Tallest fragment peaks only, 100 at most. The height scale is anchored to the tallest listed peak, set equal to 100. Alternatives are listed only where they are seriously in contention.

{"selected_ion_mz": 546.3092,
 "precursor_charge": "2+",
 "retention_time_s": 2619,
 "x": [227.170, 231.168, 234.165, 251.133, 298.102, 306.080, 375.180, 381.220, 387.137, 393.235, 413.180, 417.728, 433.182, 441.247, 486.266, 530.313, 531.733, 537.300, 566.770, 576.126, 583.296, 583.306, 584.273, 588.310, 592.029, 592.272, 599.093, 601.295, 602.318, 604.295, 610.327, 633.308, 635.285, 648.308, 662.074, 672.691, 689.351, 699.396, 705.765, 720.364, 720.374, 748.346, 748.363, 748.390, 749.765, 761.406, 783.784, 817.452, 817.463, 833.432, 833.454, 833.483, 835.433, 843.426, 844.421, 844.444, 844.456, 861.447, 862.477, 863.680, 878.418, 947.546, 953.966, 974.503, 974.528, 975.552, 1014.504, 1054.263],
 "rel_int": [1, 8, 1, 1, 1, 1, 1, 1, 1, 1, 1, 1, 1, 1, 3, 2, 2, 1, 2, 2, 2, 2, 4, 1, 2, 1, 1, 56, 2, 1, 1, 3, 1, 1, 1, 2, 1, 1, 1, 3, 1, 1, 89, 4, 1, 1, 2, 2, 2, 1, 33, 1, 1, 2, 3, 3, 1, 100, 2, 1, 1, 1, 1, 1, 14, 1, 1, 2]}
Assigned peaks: 231.168 -> y2; 486.266 -> b4; 537.300 -> parent-H2O++; 584.273 -> b5-NH3; 601.295 -> b5; 720.364 -> a6; 748.363 -> b6; 833.454 -> a7; 843.426 -> b7-H2O; 844.421 -> b7-NH3; 861.447 -> b7; 974.528 -> b8
Best candidate: RESLDFLLV [almost certain, 99%]
Modifications: none
Calculated mass: 1090.6023 Da
Explained intensity: 79%
Cleavages seen: 5 of 8
From protein: Islet amyloid polypeptide (Iapp, P12968)
Residues: 85-93

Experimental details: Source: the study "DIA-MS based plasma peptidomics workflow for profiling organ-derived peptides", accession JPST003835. Sample from Mus musculus. Sample details: material: pancreas; extract: endogenous peptide extract. The analysis was done without digesting the sample with a protease. For these measurements the instrument was timsTOF HT.